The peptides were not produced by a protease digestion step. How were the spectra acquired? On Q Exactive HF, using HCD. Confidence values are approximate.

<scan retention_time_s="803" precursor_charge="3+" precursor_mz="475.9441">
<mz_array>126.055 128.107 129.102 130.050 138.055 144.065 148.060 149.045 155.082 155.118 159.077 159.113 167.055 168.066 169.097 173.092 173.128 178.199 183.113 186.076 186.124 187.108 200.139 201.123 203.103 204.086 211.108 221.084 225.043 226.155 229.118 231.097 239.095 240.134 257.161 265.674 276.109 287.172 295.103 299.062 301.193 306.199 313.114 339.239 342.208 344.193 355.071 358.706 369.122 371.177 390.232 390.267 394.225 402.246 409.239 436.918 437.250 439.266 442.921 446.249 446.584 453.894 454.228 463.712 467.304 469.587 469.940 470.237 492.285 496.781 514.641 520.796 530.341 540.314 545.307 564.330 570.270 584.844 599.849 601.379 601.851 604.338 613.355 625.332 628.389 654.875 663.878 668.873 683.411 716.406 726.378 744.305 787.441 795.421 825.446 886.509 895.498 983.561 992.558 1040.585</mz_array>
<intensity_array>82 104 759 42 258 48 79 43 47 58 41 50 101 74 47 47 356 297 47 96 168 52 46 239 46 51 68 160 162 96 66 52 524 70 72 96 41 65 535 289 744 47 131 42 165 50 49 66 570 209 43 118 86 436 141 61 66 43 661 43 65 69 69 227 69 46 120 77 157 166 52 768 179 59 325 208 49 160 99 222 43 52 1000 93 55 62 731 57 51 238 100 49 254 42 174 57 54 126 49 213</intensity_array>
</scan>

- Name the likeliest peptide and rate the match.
  VTGKGPVADAKARVG
Estimated probability: 99%

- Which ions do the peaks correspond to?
  613.355 -> y13^2+, 520.796 -> y11^2+, 301.193 -> y6^2+, 663.878 -> y14^2+, 442.921 -> y14^3+, 402.246 -> y4, 173.128 -> a2, 787.441 -> y8, 201.123 -> b2, 716.406 -> y7, 601.379 -> y6, 1040.585 -> y11, 530.341 -> y5, 825.446 -> b9, 186.124 -> internal GK, 584.844 -> y12^2+, 492.285 -> y10^2+, 409.239 -> y13^3+, 983.561 -> y10, 469.940 -> precursor-18^3+, 265.674 -> y5^2+, 394.225 -> y8^2+, 257.161 -> y5-17^2+, 240.134 -> b3-18, 454.228 -> internal PVADA, 358.706 -> y7^2+, 287.172 -> internal TGK, 654.875 -> y14-18^2+, 540.314 -> b6, 886.509 -> y9, 344.193 -> internal TGKG, 155.082 -> internal GP, 183.113 -> b2-18, 200.139 -> internal AK, 390.232 -> y12^3+, 159.077 -> internal TG